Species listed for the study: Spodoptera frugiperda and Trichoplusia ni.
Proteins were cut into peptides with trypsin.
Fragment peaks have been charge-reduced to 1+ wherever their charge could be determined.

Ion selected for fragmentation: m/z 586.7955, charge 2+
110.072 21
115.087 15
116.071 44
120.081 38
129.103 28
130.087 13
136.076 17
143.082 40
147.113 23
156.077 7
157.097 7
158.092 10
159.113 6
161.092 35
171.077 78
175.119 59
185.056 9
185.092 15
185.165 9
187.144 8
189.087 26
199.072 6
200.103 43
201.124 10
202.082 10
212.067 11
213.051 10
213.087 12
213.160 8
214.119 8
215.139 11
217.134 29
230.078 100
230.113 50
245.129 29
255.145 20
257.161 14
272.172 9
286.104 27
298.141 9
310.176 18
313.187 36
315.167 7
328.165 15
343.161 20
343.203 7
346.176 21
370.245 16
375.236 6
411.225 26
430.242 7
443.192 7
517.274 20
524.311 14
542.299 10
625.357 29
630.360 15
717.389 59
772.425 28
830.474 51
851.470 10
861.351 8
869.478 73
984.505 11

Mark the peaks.
ion	m/z
Imm-F	120.081
y1-H2O	129.103
y1-NH3	130.087
Imm-Y	136.076
y1	147.113
a2	161.092
b2-H2O	171.077
b2	189.087
b3-H2O	286.104
y2	310.176
PFT-H2O internal	328.165
PFT internal	346.176
y3	411.225
y4	524.311
y5	625.357
y6	772.425
y7-H2O	851.470
y7	869.478
y8	984.505

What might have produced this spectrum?
STDPFTLTYK (confidence 99%)

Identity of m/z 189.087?
It is b2 at m/z 189.087: the first 2 residues (ST), charge 1+.

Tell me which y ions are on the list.
y1, y2, y3, y4, y5, y6, y7 and y8.

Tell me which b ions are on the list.
b2.